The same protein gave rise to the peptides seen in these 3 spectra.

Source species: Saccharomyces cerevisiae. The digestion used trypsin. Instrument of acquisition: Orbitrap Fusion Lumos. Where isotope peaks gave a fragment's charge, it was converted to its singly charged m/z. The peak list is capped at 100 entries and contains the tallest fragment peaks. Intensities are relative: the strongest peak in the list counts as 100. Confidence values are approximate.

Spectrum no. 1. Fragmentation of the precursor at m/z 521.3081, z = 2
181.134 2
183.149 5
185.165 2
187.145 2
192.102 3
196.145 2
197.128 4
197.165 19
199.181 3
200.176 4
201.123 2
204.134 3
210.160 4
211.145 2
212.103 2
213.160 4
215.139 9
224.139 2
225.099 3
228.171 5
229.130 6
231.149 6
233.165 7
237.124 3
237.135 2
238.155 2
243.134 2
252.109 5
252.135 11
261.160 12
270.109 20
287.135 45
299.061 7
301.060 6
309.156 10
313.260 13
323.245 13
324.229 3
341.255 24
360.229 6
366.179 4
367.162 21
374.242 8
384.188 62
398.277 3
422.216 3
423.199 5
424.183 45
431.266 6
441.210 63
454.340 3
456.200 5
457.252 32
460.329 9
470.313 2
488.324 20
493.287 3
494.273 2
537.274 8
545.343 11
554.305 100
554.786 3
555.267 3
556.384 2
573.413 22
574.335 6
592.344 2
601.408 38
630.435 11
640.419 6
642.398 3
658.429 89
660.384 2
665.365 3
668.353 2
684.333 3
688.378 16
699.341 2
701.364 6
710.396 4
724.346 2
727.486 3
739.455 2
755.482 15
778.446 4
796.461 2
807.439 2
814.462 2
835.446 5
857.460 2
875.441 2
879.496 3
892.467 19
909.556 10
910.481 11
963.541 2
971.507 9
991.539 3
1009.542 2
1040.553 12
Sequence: KVIFIGPPGN (confidence 99%)
Ion assignments: int(VI-CO) = 185.17; a2 = 200.18; b2-H2O = 210.16; b2-NH3 = 211.15; int(VI) = 213.16; b2 = 228.17; int(IF-CO) = 233.17; int(GPP) = 252.14; int(IF) = 261.16; y3-NH3 = 270.11; y3 = 287.14; int(GPPG) = 309.16; a3 = 313.26; b3-H2O = 323.25; b3-NH3 = 324.23; b3 = 341.26; int(VIF) = 360.23; y4-H2O = 366.18; y4-NH3 = 367.16; int(IFI) = 374.24; y4 = 384.19; y5-NH3 = 424.18; int(IFIG) = 431.27; y5 = 441.21; a4 = 460.33; b4-H2O = 470.31; b4 = 488.32; a5 = 573.41; b5 = 601.41; a6 = 630.44; b6-H2O = 640.42; b6 = 658.43; y7-NH3 = 684.33; y7 = 701.36; a7 = 727.49; b7 = 755.48; b9 = 909.56

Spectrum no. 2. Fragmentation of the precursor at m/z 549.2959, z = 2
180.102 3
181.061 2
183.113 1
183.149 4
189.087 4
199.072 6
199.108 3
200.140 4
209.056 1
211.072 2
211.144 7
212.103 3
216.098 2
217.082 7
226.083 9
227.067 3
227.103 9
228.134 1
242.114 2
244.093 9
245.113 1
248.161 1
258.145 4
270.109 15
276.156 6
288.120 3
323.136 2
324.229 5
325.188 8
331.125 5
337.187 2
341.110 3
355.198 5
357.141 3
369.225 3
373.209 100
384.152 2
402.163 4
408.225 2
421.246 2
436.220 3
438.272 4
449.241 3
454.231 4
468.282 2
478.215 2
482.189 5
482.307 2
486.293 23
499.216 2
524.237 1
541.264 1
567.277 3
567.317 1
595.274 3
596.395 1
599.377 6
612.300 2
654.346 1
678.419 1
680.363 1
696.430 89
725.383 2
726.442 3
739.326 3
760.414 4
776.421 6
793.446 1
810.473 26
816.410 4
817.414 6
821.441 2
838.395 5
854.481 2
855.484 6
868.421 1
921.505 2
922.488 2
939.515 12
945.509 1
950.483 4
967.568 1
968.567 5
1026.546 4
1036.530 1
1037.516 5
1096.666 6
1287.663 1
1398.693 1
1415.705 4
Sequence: ASENPLLPEK (confidence 99%)
Ion assignments: int(PL-CO) = 183.15; int(SE-CO) = 189.09; int(SE-H2O) = 199.07; int(PE-CO) = 199.11; int(PL) = 211.14; int(NP) = 212.10; int(EN-CO) = 216.10; int(SE) = 217.08; int(EN-H2O) = 226.08; int(PE) = 227.10; int(EN) = 244.09; y2-H2O = 258.15; b3-H2O = 270.11; y2 = 276.16; b3 = 288.12; int(PLL) = 324.23; int(NPL) = 325.19; int(SEN) = 331.13; y3-H2O = 355.20; y3 = 373.21; b4-H2O = 384.15; b4 = 402.16; int(NPLL) = 438.27; int(ENPL) = 454.23; y4-H2O = 468.28; b5-NH3 = 482.19; y4 = 486.29; b5 = 499.22; b6-NH3 = 595.27; y5 = 599.38; b6 = 612.30; y6-H2O = 678.42; y6 = 696.43; b7 = 725.38; y7-NH3 = 793.45; y7 = 810.47; y8-H2O = 921.51; y8-NH3 = 922.49; y8 = 939.52; y9 = 1026.55

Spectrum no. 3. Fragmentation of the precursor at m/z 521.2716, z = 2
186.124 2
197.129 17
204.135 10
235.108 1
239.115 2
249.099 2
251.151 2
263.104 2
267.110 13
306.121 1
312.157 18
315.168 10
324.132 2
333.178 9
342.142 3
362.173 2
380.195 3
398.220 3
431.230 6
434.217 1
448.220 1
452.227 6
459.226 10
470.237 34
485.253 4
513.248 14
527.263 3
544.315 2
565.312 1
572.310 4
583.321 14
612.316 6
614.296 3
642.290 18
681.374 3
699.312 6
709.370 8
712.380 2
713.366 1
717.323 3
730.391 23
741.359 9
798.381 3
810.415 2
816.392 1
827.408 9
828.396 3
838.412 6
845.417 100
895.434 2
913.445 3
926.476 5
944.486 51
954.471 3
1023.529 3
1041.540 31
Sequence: PVDFIHEGK (confidence 99%)
Ion assignments: y2-H2O = 186.12; b2 = 197.13; y2 = 204.14; int(DF-CO) = 235.11; int(HE-CO) = 239.12; int(HE-H2O) = 249.10; int(IH) = 251.15; int(DF) = 263.10; int(HE) = 267.11; int(HEG-H2O) = 306.12; b3 = 312.16; y3-H2O = 315.17; int(HEG) = 324.13; y3 = 333.18; int(VDF) = 362.17; int(IHE) = 380.20; int(FIH) = 398.22; a4 = 431.23; b8^2+ = 448.22; y4-H2O = 452.23; b4 = 459.23; y4 = 470.24; int(DFIH) = 513.25; int(FIHE) = 527.26; a5 = 544.32; y5-H2O = 565.31; b5 = 572.31; y5 = 583.32; a6 = 681.37; b6 = 709.37; y6-H2O = 712.38; y6-NH3 = 713.37; y6 = 730.39; a7 = 810.42; y7-H2O = 827.41; y7-NH3 = 828.40; b7 = 838.41; y7 = 845.42; b8 = 895.43; y8-H2O = 926.48; y8 = 944.49; precursor = 1041.54

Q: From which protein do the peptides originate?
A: Acetyl-CoA carboxylase (ACC1, Q00955).